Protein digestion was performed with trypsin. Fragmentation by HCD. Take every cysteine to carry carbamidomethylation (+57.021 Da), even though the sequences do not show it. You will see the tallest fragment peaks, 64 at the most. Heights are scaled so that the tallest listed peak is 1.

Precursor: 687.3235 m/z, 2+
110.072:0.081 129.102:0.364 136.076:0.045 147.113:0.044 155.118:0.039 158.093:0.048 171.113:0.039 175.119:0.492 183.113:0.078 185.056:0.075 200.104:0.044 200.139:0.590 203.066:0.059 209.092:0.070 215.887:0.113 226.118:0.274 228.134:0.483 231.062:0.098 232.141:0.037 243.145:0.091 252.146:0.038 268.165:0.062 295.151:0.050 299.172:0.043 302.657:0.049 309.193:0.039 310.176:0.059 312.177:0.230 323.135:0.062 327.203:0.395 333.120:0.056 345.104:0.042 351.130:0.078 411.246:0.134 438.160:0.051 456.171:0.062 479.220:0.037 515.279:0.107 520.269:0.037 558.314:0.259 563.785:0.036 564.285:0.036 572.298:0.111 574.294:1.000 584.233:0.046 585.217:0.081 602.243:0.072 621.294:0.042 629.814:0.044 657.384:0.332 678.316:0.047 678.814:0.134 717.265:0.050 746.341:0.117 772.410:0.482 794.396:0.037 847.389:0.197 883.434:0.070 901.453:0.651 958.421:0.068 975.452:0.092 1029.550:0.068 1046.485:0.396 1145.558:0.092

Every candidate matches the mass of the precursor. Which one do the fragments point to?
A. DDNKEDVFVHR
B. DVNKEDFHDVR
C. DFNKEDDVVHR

A; DDNKEDVFVHR. Looking at matched b and y ions, we get 15 for A, 2 for B and 4 for C.

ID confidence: near certain
Marked peaks: 901.453 -> y7 | 175.119 -> y1 | 772.410 -> y6 | 657.384 -> y5 | 558.314 -> y4 | 312.177 -> y2 | 411.246 -> y3 | 678.814 -> precursor-NH3++ | 572.298 -> y9++ | 515.279 -> y8++ | 231.062 -> b2 | 243.145 -> int NK | 110.072 -> H immonium | 585.217 -> b5-NH3 | 602.243 -> b5 | 883.434 -> y7-H2O | 1029.550 -> y8 | 456.171 -> b4-NH3 | 203.066 -> a2 | 295.151 -> y2-NH3 | 717.265 -> b6 | 158.093 -> y1-NH3 | 678.316 -> precursor-H2O++ | 584.233 -> b5-H2O | 629.814 -> y10++ | 621.294 -> y10-NH3++ | 345.104 -> b3 | 564.285 -> y9-NH3++ M+1 | 563.785 -> y9-NH3++